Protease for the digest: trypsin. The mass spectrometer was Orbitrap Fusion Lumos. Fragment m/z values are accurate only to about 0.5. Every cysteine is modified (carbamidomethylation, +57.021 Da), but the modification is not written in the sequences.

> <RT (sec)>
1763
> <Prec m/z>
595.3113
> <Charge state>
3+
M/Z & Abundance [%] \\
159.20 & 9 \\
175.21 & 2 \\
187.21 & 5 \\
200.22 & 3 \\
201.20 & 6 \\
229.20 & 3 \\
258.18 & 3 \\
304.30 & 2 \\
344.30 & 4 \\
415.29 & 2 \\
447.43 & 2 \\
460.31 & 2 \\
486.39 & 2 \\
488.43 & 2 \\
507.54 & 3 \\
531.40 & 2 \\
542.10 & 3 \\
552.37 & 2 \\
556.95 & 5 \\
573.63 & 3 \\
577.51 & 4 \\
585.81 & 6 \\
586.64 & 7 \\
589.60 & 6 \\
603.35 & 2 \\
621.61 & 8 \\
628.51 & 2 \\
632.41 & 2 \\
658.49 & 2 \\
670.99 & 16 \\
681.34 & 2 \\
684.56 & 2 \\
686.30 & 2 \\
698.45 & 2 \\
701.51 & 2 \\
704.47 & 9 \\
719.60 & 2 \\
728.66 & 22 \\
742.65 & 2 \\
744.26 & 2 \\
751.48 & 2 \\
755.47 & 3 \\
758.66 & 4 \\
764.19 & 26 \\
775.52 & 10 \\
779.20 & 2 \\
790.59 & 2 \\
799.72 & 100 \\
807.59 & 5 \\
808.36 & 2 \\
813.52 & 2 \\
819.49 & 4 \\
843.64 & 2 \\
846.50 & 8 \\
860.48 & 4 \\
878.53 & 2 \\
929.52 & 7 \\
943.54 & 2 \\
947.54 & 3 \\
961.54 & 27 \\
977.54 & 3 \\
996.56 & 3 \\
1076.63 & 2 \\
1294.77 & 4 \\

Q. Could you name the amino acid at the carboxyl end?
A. The residue is arginine (R).

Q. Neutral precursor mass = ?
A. 1782.912 Da, i.e. (m/z − 1.00728) × 3.

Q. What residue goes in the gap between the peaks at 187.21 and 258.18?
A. gap=70.97; residue=alanine (A); residue mass=71.04

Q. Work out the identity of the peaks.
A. y1 +R = 175.21, y2 +E = 304.30, y8++ = 507.54, y9++ +V = 556.95, y10++ +E = 621.61, y11++ +V = 670.99, y12++ +D = 728.66, y13++ +A = 764.19, y14++ +A = 799.72, b2 +SV = 187.21, b3 +A = 258.18, b11++ = 577.51, a2 = 159.20

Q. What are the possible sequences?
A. SVAADVEVPREVVEER, probability 99%

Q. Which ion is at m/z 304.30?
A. Identity of m/z 304.30: y2 - the last 2 residues (ER), charge 1+.

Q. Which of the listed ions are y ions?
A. y1, y2, y8, y9, y10, y11, y12, y13 and y14.

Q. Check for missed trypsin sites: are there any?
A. No cut occurred after R10, so the count is 1.

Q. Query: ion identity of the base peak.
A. m/z 799.72 represents y14++, namely the last 14 residues (AADVEVPREVVEER), charge 2+.